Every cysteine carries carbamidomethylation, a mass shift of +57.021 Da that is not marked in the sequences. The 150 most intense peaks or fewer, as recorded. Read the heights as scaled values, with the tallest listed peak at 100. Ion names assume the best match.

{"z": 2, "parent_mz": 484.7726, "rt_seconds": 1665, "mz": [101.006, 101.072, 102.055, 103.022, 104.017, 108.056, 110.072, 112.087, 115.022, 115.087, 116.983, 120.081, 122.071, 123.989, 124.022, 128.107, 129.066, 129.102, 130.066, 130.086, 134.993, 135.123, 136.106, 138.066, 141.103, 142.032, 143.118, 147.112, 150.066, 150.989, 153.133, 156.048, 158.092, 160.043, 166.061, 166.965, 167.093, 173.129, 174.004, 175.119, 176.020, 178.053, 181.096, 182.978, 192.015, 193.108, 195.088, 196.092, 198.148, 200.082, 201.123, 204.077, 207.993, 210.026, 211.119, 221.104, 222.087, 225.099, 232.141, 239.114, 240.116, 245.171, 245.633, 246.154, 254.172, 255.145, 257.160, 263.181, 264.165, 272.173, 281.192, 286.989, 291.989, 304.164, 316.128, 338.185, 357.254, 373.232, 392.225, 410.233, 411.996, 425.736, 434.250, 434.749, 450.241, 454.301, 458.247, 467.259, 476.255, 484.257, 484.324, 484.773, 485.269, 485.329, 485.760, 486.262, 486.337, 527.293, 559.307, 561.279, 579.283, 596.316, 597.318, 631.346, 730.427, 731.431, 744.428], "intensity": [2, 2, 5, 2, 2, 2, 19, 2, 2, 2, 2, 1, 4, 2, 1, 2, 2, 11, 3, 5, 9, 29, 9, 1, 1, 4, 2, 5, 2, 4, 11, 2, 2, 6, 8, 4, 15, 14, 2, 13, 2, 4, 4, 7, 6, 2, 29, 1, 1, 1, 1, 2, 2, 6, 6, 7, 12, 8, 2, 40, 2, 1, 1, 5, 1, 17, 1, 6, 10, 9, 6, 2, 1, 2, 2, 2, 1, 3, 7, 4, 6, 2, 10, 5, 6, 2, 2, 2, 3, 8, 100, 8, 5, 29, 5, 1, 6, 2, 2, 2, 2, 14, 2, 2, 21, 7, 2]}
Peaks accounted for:
- y1 +K[+6.0201], 153.133
- y2 +Q, 281.192
- y3 +E, 410.233
- y4 +W, 596.316
- y5 +K[+6.0201], 730.427
- y6^2 +H, 434.250
- b2 +TH, 239.114
- b3 +K[+6.0201], 373.232
- b4 +W, 559.307
- y1-18, 135.123
- y1-17, 136.106
- y2-18, 263.181
- y2-17, 264.165
- y3-18, 392.225
- y4-17, 579.283
- y6-17^2, 425.736
- b2-18, 221.104
- a2, 211.119
- prec-17^2, 476.255
- prec^2, 484.773
- imm Q, 101.072
- imm E, 102.055
- imm H, 110.072
- b2 iso1, 240.116
- y6^2 iso1, 434.749
- y4 iso1, 597.318
- y5 iso1, 731.431
Best hit: THK[+6.0201]WEQK[+6.0201] [firm, 99%]
Mods: a heavy SILAC label on K3 and a heavy SILAC label on K7 | Molecular formula: C31[13C]12H65N13O12 | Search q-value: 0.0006 | From protein: LIM domain and actin-binding protein 1 (Lima1, Q9ERG0) | Protein's organism: Mus musculus | Neutral mass: 967.531 Da

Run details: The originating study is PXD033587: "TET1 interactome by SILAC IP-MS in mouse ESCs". This sample is of Mus musculus origin. Sample details: material: embryonic stem cells; silac mix: Tet1 FLAG IP (light) vs empty vector IP (heavy). Enzyme: trypsin. Instrument and fragmentation method: LTQ Orbitrap Velos, HCD.